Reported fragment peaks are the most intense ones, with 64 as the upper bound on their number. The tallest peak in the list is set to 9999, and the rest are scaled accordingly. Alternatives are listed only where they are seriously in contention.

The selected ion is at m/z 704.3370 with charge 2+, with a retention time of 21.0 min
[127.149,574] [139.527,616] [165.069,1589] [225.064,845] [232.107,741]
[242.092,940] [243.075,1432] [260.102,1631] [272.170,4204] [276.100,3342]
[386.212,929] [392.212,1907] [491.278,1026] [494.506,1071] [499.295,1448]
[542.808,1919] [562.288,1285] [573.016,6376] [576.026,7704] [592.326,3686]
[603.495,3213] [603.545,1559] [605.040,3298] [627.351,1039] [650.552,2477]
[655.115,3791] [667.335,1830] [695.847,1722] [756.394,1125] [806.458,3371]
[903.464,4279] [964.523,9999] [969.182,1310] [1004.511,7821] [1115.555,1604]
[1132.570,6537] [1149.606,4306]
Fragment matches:
272.170: y2
386.212: y3
499.295: y4
627.351: y5
756.394: y6
903.464: y7
1004.511: y8
1132.570: y9
276.100: b2
ID: M(ox)QQTFEQLNPR
Posterior probability: 99%
Alternatives: n/a
Calculated mass: 1406.6612 Da; Precursor error: -1.3 ppm; From protein: COP9 signalosome complex subunit 5 (SS50377_13813, V6LPQ7); Taxon: Spironucleus salmonicida; Residues the ladder does not order: M1-Q2, P10-R11

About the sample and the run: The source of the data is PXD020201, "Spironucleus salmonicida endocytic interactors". This sample is of Spironucleus salmonicida origin. Sample details: extract: native anti-HA co-immunoprecipitation eluate. Protein digestion was performed with trypsin. Data acquired on Orbitrap Fusion Lumos.